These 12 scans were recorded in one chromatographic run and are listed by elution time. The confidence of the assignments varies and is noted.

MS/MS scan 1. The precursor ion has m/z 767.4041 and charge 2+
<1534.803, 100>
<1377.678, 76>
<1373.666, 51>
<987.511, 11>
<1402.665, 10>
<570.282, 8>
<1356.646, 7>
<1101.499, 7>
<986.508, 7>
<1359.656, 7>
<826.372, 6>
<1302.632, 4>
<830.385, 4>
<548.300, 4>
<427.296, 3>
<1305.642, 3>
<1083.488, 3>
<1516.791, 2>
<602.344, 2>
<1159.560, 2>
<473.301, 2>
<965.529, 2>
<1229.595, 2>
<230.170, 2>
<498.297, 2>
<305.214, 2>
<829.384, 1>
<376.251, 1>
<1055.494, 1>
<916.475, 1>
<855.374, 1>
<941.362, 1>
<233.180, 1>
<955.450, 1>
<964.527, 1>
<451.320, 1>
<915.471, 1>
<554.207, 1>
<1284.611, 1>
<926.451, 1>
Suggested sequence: [+304.2071]-AGDAPSEEK[+304.2071], carrying a sodium ion in place of a proton (+21.982 Da) at an undetermined site [uncertain]
Neutral mass: 1532.794 Da
Annotation: whole tag (305.214); b1 (376.251); y1 (451.320); b3 (548.300); y5 (915.471); y5 isotope (916.475); y6 (986.508); a8 (1055.494); b8 (1083.488)

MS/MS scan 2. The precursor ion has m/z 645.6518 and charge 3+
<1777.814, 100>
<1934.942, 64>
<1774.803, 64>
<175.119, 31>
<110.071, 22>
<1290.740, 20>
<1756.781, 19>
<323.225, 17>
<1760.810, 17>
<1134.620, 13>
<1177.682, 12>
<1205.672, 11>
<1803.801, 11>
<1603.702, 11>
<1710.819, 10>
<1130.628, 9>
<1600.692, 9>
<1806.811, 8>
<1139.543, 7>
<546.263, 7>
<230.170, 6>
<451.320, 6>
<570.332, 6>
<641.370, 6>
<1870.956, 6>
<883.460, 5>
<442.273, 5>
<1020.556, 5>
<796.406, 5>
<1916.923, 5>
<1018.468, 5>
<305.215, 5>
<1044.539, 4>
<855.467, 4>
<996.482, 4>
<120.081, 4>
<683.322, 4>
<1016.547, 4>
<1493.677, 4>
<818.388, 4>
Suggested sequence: [+304.2071]-HQAFEAELHANADR with a sodium ion in place of a proton (+21.982 Da) (unlocalised) [probable]
Neutral mass: 1933.934 Da
Annotation: imm(H) (110.071); imm(F) (120.081); y1 (175.119); whole tag (305.215); b1 (442.273); y5 (546.263); b2 (570.332); b3 (641.370); y6 (683.322); y7 (796.406); y9 (1018.468); b7 (1139.543); y13 (1493.677); precursor (1934.942)

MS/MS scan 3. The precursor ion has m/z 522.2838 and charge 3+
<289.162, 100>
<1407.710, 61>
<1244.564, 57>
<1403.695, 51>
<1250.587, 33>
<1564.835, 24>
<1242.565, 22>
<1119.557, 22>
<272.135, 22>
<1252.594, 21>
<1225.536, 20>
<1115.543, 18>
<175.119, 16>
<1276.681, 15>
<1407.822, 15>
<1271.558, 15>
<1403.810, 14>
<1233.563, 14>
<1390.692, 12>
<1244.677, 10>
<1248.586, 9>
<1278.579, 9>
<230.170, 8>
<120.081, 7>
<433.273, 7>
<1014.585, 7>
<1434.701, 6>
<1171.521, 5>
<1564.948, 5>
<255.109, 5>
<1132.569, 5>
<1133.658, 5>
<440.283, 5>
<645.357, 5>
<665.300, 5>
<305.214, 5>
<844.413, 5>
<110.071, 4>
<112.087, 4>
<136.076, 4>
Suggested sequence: [+304.2071]-QMEEK[+304.2071]NR plus a sodium ion in place of a proton (+21.982 Da), site not determined [probable]
Neutral mass: 1563.830 Da
Annotation: imm(R-NH3) (112.087); y1 (175.119); y2-NH3 (272.135); y2 (289.162); whole tag (305.214); b1 (433.273); internal MEE[+21.9819]K[+304.2071] (844.413); y6-NH3 (1115.543); y6 (1132.569); b5 (1276.681); precursor (1564.835)

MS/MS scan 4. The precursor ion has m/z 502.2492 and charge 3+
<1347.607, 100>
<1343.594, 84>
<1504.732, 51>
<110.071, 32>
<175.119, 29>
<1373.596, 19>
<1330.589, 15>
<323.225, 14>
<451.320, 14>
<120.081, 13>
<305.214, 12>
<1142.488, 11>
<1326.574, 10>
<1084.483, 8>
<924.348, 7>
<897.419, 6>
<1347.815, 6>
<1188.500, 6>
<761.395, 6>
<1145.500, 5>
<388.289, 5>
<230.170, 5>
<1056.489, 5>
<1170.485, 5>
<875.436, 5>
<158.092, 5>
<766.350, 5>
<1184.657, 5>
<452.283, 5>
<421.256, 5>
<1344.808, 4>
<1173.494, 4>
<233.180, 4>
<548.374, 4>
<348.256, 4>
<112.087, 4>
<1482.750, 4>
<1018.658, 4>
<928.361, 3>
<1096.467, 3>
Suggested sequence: [+304.2071]-SSENPNEVFR, carrying a sodium ion in place of a proton (+21.982 Da) at an undetermined site [uncertain]
Neutral mass: 1503.726 Da
Annotation: imm(R-NH3) (112.087); imm(F) (120.081); y1-NH3 (158.092); y1 (175.119); whole tag (305.214); y3 (421.256); y6-NH3 (766.350); y7 (897.419); a7 (1056.489); b7 (1084.483); y9-NH3 (1096.467); precursor (1504.732)

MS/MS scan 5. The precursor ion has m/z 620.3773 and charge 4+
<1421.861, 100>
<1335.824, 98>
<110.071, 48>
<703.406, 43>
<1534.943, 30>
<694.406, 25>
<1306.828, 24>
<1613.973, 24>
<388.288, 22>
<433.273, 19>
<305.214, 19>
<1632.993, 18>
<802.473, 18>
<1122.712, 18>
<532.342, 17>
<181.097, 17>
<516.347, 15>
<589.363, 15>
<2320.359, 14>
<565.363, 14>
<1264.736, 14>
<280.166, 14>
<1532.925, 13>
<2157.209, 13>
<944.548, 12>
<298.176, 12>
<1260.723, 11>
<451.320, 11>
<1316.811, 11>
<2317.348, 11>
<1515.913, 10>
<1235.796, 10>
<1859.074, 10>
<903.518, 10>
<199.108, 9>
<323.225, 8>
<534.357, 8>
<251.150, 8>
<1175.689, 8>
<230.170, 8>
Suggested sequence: [+304.2071]-K[+304.2071]LGSQLADLHLENK[+304.2071] [secure]
Calculated monoisotopic mass: 2477.4787 Da
Neutral mass: 2477.480 Da
Annotation: imm(H) (110.071); whole tag (305.214); y1 (451.320); y2 (565.363); y3 (694.406); y5 (944.548); b5 (1122.712); b6 (1235.796); b7 (1306.828); b8 (1421.861); b9 (1534.943)

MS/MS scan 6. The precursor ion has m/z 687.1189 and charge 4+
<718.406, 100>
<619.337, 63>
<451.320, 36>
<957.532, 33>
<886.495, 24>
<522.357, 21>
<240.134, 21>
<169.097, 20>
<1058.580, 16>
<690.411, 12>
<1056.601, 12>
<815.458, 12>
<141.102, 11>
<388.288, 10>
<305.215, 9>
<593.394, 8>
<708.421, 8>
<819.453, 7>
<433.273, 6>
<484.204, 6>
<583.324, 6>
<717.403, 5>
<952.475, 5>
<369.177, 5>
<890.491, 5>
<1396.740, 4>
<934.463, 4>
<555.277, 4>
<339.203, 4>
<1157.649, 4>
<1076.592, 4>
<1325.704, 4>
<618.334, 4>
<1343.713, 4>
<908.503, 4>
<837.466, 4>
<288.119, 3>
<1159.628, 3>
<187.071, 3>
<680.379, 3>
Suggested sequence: [+304.2071]-QADVPAAVTDAAATT[-18.0106]PAAEDAAK[+304.2071] [uncertain]; or [+304.2071]-QADVPAAVTDAAAT[-18.0106]TPAAEDAAK[+304.2071] [outside chance]; or [+304.2071]-QADVPAAVTD[-18.0106]AAATTPAAEDAAK[+304.2071] [outside chance]; or [+304.2071]-QADVPAAVTDAAATTPAAED[-18.0106]AAK[+304.2071] [outside chance]
Neutral mass: 2744.446 Da
Annotation for the first candidate: internal PA-CO (141.102); internal PA (169.097); internal AD (187.071); internal PAA (240.134); internal TDA (288.119); whole tag (305.215); internal VPAA (339.203); internal PAAE (369.177); b1 (433.273); y1 (451.320); internal PAAED (484.204); y2 (522.357); internal PAAVTD (555.277); y3 (593.394); b3 (619.337); y4-H2O (690.411); y4 (708.421); b4 (718.406); b5 (815.458); y5-H2O (819.453); y5 (837.466); b6 (886.495); y6-H2O (890.491); y6 (908.503); b7 (957.532); b8 (1056.601); y8-H2O (1058.580); y8 (1076.592); b9 (1157.649); y9 (1159.628); b11-H2O (1325.704); b11 (1343.713); b12-H2O (1396.740)

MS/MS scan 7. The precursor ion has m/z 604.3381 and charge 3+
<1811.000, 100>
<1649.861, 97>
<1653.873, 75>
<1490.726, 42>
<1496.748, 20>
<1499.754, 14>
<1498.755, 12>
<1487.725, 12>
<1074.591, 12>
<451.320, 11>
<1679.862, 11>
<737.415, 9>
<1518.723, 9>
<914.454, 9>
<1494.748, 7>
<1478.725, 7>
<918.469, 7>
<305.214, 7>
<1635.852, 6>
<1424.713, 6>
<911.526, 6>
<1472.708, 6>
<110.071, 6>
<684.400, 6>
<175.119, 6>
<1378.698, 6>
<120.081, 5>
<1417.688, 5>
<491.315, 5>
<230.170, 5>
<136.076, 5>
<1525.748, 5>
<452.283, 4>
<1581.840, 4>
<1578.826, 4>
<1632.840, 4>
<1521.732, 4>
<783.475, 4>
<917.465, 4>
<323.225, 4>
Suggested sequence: no peptide assigned
Neutral mass: 1809.992 Da

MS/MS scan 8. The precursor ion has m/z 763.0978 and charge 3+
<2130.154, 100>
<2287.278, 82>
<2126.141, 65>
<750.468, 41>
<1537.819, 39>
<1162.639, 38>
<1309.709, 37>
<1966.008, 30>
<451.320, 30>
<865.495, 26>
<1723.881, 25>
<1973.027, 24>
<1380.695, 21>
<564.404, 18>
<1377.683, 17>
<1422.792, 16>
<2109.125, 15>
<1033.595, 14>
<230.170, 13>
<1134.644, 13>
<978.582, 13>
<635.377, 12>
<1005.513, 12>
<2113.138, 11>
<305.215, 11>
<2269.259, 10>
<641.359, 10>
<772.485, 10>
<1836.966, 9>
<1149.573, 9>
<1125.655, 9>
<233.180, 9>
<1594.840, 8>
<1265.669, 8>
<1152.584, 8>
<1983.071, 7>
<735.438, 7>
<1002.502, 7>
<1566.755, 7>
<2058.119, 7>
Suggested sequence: [+304.2071]-K[+304.2071]AM[+31.9898]PEPQDGELK[+304.2071] [outside chance]
Neutral mass: 2286.272 Da
Annotation: whole tag (305.215); y1 (451.320); y2 (564.404); y4 (750.468); y5 (865.495); b7 (1422.792); b8 (1537.819); b9 (1594.840); b10 (1723.881); b11 (1836.966); precursor (2287.278)

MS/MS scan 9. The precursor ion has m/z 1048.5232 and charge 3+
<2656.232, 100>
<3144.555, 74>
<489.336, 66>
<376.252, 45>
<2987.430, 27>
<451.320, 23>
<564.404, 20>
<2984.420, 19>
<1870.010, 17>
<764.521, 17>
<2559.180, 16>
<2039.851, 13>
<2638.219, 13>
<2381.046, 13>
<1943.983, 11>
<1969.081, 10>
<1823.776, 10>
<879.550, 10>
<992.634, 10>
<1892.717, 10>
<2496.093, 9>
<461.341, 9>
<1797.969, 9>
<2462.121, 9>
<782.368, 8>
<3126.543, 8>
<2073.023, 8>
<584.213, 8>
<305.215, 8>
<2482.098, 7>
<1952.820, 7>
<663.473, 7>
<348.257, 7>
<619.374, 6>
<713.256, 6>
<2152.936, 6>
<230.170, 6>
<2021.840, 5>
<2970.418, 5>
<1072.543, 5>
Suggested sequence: [+304.2071]-AIPPGC[+57.0215]GDEPEEEDESILDTVIK[+304.2071] + a sodium ion in place of a proton (+21.982 Da) (site open) [uncertain]
Neutral mass: 3142.548 Da
Annotation: whole tag (305.215); a1 (348.257); b1 (376.252); y1 (451.320); a2 (461.341); b2 (489.336); y2 (564.404); internal PPGC[+57.0215]GD (584.213); y3 (663.473); y4 (764.521); y5 (879.550); y6 (992.634); b8 (1072.543); y21-NH3 (2638.219)

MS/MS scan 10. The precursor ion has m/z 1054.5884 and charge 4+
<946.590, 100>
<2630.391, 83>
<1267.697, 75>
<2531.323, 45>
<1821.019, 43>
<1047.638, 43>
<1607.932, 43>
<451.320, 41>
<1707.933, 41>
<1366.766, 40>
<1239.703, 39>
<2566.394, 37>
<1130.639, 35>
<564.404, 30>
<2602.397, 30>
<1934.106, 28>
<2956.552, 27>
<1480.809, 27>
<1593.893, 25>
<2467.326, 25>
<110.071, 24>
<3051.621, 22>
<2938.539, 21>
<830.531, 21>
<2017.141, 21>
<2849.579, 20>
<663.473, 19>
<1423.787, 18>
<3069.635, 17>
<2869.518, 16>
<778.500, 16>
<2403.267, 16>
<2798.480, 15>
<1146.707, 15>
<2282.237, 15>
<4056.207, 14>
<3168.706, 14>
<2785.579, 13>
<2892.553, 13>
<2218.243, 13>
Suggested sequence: unidentified
Neutral mass: 4214.324 Da

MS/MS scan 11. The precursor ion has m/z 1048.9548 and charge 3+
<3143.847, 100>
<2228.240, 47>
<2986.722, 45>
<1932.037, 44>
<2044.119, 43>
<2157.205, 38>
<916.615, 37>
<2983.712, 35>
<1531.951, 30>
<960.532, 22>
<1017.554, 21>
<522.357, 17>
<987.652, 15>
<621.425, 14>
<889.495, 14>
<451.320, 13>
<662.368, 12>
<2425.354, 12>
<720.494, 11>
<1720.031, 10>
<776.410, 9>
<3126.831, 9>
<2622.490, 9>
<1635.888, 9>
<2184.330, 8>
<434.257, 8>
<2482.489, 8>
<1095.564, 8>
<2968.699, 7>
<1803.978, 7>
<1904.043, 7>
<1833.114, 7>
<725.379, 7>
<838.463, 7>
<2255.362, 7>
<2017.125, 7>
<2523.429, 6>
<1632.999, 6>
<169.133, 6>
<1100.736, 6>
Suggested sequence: none found
Neutral mass: 3143.843 Da

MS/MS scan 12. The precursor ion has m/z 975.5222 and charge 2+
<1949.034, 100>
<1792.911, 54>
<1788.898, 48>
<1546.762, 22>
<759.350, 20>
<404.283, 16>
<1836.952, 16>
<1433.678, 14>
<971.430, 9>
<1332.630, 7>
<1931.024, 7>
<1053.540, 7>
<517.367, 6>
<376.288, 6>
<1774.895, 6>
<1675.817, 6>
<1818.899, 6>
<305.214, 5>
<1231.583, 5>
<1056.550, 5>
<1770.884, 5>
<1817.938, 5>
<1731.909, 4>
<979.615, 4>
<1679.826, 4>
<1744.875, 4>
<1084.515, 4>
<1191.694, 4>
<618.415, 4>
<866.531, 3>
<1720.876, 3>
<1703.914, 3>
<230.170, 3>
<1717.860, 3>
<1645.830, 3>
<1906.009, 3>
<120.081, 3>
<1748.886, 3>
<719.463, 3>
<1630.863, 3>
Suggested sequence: no reliable match
Neutral mass: 1949.030 Da

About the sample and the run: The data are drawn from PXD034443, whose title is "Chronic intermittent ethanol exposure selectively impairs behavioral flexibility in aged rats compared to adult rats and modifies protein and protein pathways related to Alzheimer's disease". This sample is of Rattus norvegicus origin. Experimental condition: material: hippocampus; time: aged (70 weeks old at start); tmt mix: ethanol gavage and water gavage rats; fraction: 13. enzyme=trypsin. Acquisition was done on Q Exactive HF.